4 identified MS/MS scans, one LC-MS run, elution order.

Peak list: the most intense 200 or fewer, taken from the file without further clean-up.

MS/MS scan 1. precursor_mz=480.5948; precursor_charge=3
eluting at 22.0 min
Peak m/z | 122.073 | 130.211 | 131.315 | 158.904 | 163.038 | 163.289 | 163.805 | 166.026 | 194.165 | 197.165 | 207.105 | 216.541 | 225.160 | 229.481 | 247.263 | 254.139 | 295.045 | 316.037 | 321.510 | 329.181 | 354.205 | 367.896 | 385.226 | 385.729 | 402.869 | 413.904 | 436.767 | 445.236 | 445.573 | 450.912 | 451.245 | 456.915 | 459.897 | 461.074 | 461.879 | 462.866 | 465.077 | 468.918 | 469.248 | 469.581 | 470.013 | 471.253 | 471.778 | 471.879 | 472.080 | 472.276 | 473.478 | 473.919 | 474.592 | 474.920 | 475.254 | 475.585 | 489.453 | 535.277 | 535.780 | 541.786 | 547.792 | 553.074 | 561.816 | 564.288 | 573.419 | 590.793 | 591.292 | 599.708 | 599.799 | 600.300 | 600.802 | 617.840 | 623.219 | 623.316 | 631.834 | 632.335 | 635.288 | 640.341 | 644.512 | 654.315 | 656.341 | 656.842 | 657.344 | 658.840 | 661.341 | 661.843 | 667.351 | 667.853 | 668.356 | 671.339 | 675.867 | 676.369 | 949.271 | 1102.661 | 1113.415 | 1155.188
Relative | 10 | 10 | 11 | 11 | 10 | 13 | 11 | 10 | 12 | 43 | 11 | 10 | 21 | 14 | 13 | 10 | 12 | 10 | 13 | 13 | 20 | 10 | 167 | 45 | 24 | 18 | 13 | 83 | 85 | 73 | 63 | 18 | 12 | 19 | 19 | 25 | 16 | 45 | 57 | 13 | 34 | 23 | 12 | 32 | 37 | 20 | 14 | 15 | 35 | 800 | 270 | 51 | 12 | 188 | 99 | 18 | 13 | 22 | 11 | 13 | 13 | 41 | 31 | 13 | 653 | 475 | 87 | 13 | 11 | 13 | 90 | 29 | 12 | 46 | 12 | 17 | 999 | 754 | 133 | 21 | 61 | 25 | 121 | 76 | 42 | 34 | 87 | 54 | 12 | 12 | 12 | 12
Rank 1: KLEGGGERRGAPAAA
ID confidence: confident
Monoisotopic mass: 1438.7641 Da
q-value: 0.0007
Fragment matches: 656.341: y14^2; 474.920: precursor-NH3^3; 656.842: y14^2 M+1; 599.799: y13^2; 600.300: y13^2 M+1; 475.254: precursor-NH3^3 M+1; 535.277: y12^2; 385.226: y8^2; 657.344: y14^2 M+2; 667.351: b14-NH3^2; 535.780: y12^2 M+1; 631.834: b13-NH3^2; 675.867: b14^2; 600.802: y13^2 M+2; 667.853: b14-NH3^2 M+1; 469.248: y10-H2O^2; 676.369: b14^2 M+1; 475.585: precursor-NH3^3 M+2; 640.341: b13^2; 385.729: y8^2 M+1; 668.356: b14-NH3^2 M+2; 590.793: y13-H2O^2; 474.592: precursor-H2O^3; 671.339: b7; 591.292: y13-H2O^2 M+1; 632.335: b13-NH3^2 M+1; 225.160: b2-NH3; 354.205: b3-NH3; 654.315: b7-NH3; 329.181: y4; 547.792: b11-NH3^2

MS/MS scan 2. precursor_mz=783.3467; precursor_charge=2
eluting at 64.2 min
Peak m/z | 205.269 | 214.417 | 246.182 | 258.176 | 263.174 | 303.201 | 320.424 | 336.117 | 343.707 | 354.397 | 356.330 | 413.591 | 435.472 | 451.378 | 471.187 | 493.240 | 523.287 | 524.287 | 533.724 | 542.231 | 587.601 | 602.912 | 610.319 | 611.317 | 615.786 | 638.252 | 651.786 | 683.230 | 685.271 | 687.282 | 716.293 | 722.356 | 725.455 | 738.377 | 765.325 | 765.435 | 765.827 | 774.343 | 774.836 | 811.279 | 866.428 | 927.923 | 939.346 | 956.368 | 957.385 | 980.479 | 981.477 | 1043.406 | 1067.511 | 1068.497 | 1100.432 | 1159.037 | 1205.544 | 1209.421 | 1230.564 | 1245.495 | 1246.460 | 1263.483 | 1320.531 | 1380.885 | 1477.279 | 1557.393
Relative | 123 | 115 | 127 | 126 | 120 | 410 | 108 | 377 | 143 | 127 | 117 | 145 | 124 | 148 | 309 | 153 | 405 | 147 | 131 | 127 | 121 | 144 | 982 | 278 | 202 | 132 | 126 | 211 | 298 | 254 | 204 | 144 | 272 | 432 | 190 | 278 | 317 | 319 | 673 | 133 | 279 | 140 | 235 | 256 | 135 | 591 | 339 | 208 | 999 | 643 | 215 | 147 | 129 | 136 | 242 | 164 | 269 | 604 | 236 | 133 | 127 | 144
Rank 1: YGDYSNQQSGYGKV
ID confidence: confident
Monoisotopic mass: 1564.6794 Da
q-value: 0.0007
Fragment matches: 1067.511: y10; 610.319: y6; 774.836: precursor-NH3^2; 1263.483: b11; 980.479: y9; 738.377: y7; 303.201: y3; 523.287: y5; 336.117: b3; 981.477: y9 M+1; 774.343: precursor-H2O^2; 866.428: y8; 611.317: y6 M+1; 1246.460: b11-NH3; 956.368: b8; 1230.564: y11; 1320.531: b12; 939.346: b8-NH3; 1100.432: b10; 683.230: b6-NH3; 1043.406: b9; 716.293: b13-NH3^2; 615.786: y11^2; 1245.495: b11-H2O; 524.287: y5 M+1; 811.279: b7-NH3; 246.182: y2

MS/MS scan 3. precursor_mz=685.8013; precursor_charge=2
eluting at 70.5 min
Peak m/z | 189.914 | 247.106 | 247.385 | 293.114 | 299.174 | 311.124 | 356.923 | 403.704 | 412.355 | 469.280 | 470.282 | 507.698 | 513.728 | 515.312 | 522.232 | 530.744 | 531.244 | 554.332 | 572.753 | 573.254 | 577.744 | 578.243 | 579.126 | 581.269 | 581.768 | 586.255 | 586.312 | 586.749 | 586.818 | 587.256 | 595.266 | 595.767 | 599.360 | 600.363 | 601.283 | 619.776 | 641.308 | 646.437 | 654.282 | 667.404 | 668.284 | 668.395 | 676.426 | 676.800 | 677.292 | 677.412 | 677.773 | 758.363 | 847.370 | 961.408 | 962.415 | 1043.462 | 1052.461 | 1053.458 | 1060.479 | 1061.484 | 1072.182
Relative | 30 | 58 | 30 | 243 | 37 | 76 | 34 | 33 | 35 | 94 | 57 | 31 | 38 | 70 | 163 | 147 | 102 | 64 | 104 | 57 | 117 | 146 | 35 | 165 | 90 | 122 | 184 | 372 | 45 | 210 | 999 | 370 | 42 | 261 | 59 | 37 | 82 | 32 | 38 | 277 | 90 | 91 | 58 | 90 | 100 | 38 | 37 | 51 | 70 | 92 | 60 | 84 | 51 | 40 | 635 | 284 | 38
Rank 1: GGGFNERENVEY
ID confidence: probable
Monoisotopic mass: 1369.5899 Da
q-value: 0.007
Fragment matches: 595.266: b11^2; 1060.479: b10; 586.749: b11-NH3^2; 595.767: b11^2 M+1; 1061.484: b10 M+1; 293.114: y2-H2O; 587.256: b11-NH3^2 M+1; 522.232: b10-NH3^2; 530.744: b10^2; 586.255: b11-H2O^2; 531.244: b10^2 M+1; 677.292: precursor-NH3^2; 961.408: b9; 676.800: precursor-H2O^2; 1043.462: b10-NH3; 311.124: y2; 847.370: b8; 962.415: b9 M+1; 1052.461: y8; 1053.458: y8 M+1; 619.776: y10-H2O^2

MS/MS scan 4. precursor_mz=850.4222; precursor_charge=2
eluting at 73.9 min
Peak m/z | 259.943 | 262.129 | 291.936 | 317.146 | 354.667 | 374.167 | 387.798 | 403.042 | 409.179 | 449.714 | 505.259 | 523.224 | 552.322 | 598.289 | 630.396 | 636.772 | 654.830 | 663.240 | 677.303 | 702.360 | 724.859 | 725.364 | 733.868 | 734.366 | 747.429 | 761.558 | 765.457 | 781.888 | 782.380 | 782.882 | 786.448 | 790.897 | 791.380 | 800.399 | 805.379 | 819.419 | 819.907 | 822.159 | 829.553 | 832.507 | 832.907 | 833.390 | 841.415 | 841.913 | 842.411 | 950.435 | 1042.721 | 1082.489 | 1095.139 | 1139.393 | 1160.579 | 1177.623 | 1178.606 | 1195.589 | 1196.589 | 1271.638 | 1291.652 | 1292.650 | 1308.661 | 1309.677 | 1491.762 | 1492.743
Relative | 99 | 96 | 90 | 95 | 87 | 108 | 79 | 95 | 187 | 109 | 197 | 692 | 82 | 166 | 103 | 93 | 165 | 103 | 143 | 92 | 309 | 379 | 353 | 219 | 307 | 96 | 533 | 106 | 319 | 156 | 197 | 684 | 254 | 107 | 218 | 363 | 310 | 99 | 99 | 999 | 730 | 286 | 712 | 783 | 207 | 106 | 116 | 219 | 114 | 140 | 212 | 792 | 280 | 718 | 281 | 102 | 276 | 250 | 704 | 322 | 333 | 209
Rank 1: HAAENPGKYNILGTNT
ID confidence: confident
Monoisotopic mass: 1698.8325 Da
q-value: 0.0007
Fragment matches: 1177.623: y11; 841.913: precursor-H2O^2 M+1; 1195.589: b11; 841.415: precursor-H2O^2; 1308.661: b12; 523.224: b5; 790.897: b15^2; 725.364: b14-NH3^2; 733.868: b14^2; 1491.762: y14; 782.380: b15-NH3^2; 724.859: b14-H2O^2; 1196.589: b11 M+1; 1291.652: y12; 1292.650: y12 M+1; 1082.489: b10; 734.366: b14^2 M+1; 805.379: b8; 1160.579: y11-NH3; 842.411: precursor-H2O^2 M+2; 505.259: y5; 409.179: b4; 598.289: b11^2; 654.830: b12^2; 782.882: b15-NH3^2 M+1; 677.303: b7; 374.167: y4-H2O; 781.888: y15^2; 950.435: b9-H2O; 262.129: b3-H2O; 317.146: y3-H2O

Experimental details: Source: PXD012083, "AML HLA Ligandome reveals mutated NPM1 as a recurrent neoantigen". Taxon: Homo sapiens. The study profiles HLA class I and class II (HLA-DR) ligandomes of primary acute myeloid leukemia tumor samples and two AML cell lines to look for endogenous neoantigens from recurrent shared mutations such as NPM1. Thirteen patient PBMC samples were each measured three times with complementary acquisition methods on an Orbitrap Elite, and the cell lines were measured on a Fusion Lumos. Conditions of this sample: material: peripheral blood mononuclear cells; clinical group: acute myeloid leukemia; extract: HLA-bound peptides (immunoprecipitation). The spectra come from peptides that were not subjected to protease digestion. Acquired with CID fragmentation.